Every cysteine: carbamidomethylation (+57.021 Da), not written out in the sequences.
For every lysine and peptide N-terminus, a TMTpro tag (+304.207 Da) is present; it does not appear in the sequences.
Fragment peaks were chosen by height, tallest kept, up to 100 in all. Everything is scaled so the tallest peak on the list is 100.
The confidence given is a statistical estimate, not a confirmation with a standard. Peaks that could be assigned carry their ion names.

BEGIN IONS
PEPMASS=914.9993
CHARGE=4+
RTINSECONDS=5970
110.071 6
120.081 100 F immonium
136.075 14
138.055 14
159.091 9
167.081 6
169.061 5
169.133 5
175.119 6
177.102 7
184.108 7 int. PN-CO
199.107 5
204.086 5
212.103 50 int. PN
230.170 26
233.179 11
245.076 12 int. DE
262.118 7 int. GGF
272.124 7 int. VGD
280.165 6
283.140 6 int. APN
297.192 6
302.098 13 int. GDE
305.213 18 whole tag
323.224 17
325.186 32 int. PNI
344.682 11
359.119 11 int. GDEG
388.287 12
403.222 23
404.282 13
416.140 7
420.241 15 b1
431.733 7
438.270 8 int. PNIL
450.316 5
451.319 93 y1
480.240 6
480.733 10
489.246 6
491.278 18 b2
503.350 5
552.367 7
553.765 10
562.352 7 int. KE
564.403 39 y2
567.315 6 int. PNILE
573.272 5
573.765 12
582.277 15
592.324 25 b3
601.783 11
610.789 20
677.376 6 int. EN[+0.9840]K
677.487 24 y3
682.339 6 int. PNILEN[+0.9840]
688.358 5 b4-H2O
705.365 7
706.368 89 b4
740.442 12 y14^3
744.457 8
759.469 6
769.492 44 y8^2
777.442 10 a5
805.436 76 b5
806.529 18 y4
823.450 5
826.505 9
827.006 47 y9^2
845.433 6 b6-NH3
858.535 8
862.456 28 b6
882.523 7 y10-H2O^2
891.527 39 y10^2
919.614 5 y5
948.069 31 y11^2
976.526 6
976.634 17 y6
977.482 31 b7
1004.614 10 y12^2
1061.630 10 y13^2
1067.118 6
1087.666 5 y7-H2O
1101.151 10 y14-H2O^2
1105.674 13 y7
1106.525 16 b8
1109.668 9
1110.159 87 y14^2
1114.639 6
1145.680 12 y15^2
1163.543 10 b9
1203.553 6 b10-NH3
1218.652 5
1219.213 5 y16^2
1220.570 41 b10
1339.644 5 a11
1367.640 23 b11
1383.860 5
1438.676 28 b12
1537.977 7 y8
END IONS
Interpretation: DATNVGDEGGFAPNILEN[+0.9840]KEGLELLK
Assignment confidence: near certain, 99%
Molecular formula: C143[13C]21H265N33[15N]6O53 | Calculated monoisotopic mass: 3655.9767 Da | Share of listed intensity explained: 75% | Backbone bonds with an ion: 25 of 25 | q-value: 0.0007 | Protein match: Alpha-enolase (ENO1, P06733) | Protein positions: 203-228 | Observed mass: 3655.968 Da | Order taken from the database: none

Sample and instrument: Organism(s): Homo sapiens. The digest was prepared with trypsin. Measured on Orbitrap Exploris 480 (HCD).